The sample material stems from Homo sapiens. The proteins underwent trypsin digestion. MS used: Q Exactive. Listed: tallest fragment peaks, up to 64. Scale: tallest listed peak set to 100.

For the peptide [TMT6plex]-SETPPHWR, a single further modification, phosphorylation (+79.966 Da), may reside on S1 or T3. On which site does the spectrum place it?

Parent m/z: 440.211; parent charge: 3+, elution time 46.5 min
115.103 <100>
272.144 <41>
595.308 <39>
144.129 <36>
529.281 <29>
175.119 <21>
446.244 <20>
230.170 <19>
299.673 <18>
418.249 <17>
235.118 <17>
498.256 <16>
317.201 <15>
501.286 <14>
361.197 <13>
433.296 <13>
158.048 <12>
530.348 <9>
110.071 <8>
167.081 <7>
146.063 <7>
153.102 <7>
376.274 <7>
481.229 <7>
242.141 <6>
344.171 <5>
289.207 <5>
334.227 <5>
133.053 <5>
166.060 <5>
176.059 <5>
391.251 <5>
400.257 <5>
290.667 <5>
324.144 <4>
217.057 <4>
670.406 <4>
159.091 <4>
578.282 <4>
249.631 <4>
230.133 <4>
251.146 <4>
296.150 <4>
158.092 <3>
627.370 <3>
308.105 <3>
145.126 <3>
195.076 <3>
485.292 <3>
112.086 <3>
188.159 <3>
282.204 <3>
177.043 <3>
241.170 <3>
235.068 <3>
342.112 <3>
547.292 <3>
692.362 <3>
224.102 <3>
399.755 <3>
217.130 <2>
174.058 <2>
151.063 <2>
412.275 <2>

Modification site T3, peptide [TMT6plex]-SET[Phospho]PPHWR. Agreement with b1+ at 317.201 and b2+ at 446.244 is found for T3 but not for S1.

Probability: 99%
Marked peaks: 110.071: imm H; 112.086: imm R-NH3; 158.092: y1-NH3+; 159.091: imm W; 175.119: y1+; 230.170: cleaved tag; 249.631: y3++; 289.207: a1+; 317.201: b1+; 344.171: y2-NH3+; 361.197: y2+; 418.249: a2+; 446.244: b2+; 481.229: y3-NH3+; 498.256: y3+; 529.281: b3-H3PO4+; 578.282: y4-NH3+; 595.308: y4+; 692.362: y5+